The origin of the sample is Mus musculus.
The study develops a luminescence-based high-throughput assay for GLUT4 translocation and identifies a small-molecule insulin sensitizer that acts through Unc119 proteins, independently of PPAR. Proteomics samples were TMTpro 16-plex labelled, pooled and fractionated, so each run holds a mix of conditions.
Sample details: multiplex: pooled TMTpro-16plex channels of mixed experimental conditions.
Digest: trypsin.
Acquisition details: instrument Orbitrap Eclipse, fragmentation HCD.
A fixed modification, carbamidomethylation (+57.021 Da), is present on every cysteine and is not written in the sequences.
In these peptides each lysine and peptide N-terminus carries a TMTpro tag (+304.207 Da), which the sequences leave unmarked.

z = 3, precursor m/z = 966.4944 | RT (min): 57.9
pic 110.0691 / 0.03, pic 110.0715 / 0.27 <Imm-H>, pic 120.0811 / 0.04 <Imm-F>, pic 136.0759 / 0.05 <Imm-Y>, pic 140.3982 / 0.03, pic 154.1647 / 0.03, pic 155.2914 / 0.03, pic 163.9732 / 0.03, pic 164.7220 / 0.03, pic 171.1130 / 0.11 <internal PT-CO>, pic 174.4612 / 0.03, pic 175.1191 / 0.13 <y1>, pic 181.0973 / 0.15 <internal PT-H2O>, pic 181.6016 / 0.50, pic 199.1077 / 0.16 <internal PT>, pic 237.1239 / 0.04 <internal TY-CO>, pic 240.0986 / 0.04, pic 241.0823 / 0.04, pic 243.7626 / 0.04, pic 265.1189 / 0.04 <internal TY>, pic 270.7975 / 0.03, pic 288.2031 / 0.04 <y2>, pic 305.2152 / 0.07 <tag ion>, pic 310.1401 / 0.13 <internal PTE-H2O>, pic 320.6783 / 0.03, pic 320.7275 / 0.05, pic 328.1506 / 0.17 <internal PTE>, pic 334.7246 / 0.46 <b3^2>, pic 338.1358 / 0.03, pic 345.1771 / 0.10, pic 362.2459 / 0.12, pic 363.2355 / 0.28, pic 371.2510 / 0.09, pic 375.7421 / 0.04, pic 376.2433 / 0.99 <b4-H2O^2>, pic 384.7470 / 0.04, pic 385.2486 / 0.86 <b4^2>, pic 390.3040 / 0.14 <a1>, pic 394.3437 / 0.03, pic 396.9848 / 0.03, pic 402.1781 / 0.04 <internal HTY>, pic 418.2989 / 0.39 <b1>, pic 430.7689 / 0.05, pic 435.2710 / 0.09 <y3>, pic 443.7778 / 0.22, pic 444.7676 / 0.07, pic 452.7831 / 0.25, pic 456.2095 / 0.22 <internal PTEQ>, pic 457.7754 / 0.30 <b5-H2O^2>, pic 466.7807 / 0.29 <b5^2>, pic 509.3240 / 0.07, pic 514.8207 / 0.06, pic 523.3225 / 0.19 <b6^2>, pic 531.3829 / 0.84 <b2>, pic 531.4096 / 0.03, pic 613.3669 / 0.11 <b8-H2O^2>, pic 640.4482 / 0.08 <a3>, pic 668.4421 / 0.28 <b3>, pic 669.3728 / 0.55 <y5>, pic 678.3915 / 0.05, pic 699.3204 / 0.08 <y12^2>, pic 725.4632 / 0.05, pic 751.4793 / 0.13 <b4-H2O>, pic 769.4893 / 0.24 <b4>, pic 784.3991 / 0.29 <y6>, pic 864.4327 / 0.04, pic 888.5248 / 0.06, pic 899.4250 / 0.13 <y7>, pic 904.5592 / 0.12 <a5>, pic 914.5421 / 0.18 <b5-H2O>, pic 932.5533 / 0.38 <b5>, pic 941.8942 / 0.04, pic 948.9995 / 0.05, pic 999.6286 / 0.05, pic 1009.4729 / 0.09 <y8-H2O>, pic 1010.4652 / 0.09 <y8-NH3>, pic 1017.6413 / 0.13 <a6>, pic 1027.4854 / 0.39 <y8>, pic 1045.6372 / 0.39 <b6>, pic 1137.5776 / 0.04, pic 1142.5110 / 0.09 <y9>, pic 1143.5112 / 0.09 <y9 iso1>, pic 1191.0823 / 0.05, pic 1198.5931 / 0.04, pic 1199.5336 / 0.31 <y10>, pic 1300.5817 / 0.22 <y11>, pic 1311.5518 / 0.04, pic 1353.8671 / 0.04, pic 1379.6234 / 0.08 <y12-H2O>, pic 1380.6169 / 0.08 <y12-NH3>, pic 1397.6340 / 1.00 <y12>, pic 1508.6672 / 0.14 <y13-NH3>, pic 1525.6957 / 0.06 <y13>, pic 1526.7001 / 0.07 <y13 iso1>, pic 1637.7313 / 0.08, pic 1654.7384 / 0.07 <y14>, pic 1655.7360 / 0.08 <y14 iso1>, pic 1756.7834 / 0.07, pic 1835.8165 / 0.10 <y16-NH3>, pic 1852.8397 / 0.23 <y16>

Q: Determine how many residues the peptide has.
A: The peptide is 22 residues long.

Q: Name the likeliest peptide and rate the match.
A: ILHTYLPTEQPTGDQDDSFFIR [secure, 99%]

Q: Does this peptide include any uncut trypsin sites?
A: No site was missed.

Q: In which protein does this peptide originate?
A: CD44 antigen (Cd44, P15379), residues 196 to 217.

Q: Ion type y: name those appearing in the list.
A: y1, y2, y3, y5, y6, y7, y8, y9, y10, y11, y12, y13, y14 and y16.

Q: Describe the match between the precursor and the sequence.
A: Expected m/z 966.4929; deviation +1.6 ppm.